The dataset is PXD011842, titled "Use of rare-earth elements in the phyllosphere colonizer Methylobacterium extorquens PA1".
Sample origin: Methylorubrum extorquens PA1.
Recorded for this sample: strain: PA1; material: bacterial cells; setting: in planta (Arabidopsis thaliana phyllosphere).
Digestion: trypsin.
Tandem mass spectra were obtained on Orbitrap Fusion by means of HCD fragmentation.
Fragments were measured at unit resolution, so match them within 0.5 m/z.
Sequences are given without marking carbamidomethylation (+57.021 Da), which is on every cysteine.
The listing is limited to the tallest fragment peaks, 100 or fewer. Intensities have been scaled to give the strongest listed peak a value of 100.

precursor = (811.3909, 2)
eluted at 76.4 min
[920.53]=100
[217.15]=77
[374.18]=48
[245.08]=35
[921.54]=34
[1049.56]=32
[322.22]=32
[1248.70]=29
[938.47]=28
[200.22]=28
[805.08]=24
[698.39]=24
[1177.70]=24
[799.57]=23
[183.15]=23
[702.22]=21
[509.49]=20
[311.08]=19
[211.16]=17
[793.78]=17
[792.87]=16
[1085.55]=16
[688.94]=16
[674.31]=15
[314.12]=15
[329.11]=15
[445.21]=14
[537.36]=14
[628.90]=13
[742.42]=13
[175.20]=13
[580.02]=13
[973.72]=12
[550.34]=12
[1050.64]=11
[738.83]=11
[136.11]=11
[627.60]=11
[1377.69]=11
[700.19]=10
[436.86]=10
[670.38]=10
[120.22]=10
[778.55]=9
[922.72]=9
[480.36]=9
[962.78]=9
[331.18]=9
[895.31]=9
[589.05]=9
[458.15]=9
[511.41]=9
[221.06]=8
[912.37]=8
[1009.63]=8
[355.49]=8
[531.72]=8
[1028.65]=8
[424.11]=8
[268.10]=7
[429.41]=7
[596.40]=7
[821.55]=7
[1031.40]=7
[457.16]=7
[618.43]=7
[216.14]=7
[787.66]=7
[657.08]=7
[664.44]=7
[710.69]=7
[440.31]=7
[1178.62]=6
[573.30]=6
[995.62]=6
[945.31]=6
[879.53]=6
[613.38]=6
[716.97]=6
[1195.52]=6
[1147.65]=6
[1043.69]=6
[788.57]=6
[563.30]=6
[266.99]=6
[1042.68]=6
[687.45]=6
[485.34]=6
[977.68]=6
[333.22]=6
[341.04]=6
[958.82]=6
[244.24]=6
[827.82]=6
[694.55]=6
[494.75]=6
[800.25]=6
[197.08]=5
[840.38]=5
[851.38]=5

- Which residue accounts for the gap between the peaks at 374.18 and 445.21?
  Subtraction gives 71.03, which matches the residue mass of alanine (A) (71.04).

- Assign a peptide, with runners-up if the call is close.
  - MLEAQEPLCLDFR 99%

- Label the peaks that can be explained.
  imm. F: 120.22
y1: 175.20
a2: 217.15
b2: 245.08
y2: 322.22
b3: 374.18
b4: 445.21
y4: 550.34
b5: 573.30
b6: 702.22
b7: 799.57
b8: 912.37
y7: 920.53
y7 isotope: 921.54
y8-H2O: 1031.40
y8: 1049.56
y8 isotope: 1050.64
y9: 1177.70
y9 isotope: 1178.62
y10: 1248.70
y11: 1377.69